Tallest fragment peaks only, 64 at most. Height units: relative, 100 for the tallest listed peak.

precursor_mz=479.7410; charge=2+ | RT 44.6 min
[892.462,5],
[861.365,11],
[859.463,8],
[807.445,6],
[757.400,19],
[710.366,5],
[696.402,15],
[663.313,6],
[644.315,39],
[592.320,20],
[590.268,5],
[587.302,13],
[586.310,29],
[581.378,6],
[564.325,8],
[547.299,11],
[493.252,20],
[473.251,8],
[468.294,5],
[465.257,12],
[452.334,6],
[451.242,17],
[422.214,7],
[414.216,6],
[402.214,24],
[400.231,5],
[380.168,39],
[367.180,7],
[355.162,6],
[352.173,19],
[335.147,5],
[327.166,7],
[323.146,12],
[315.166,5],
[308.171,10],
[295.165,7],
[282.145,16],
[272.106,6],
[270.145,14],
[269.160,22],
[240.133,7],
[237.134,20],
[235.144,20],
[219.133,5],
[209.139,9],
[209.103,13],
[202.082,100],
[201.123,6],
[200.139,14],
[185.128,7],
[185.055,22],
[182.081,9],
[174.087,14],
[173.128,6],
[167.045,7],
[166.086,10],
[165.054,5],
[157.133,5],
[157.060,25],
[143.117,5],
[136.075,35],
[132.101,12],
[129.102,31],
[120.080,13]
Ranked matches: {"SNLGNAHVF": 0.99}
Formula: C42H63N13O13
Calculated mass: 957.4668 Da
Backbone bonds with an ion: 5 of 8
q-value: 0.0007
Protein: G-protein-signaling modulator 1 (GPSM1, Q86YR5)
Residues: 253-261
Precursor neutral mass: 957.467 Da
Stretches of unproven order: S1-N2, G4-N5, H7-V8
Identified fragments:
120.080 immonium F
166.086 y1
174.087 a2
185.055 b2-NH3
202.082 b2
308.171 internal AHV
315.166 b3
323.146 internal NAH
355.162 b4-NH3
380.168 internal GNAH
402.214 y3
422.214 internal NAHV
473.251 y4
644.315 y6
757.400 y7
Probably co-isolated: VYDIAKHL, 2+, precursor 479.77. Ions: y1 132.101, y2 269.160, y4 468.294, y5 581.378, y6 696.402, y7 859.463

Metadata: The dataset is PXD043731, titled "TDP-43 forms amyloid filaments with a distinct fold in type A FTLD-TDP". Sample source (organism): Homo sapiens. Digestion protease: chymotrypsin. Acquired on Orbitrap Eclipse with HCD.